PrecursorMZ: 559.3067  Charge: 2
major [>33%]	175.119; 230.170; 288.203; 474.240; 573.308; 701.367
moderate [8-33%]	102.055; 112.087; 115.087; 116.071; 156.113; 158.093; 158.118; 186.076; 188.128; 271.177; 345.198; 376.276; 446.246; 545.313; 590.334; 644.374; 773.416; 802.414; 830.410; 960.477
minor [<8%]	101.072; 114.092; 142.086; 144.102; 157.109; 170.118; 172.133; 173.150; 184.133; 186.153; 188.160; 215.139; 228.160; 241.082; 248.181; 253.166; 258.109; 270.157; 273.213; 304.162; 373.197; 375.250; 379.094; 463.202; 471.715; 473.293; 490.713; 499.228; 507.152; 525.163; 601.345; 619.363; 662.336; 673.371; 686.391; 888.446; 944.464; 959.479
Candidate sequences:
1) [TMT6plex]-DEVQELR [near certain, 99%]
Modified residues: a TMT 6/10/11-plex tag on the N-terminus | Molecular formula: C44[13C]4H81N12[15N]O17 | Mass error: +0.9 ppm | Bond coverage: 6 of 6 | Organism: Mus musculus | Observed mass: 1116.599 Da | Order not fixed by the main ion series: none
Ions assigned:
  175.119 y1
  288.203 y2
  644.374 y5
  773.416 y6
  345.198 b1
  474.240 b2
  573.308 b3
  701.367 b4
  830.410 b5
  157.109 y1-H2O
  158.093 y1-NH3
  271.177 y2-NH3
  446.246 a2
  673.371 a4
  802.414 a5
  258.109 internal-QE
  101.072 Imm-Q
  102.055 Imm-E
  112.087 Imm-R-NH3
  230.170 cleaved tag

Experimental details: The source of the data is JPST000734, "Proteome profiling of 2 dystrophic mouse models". Species: Mus musculus. Sample conditions: strain: C57BL/6 background; material: tibialis anterior muscle; health: mixed: healthy and Duchenne muscular dystrophy models; multiplexed genotypes: wild type, mdx, mdx52 (3 mice each); fraction: IEF fraction 18. Proteins were proteolysed with trypsin. Spectra were recorded on Q Exactive using HCD fragmentation.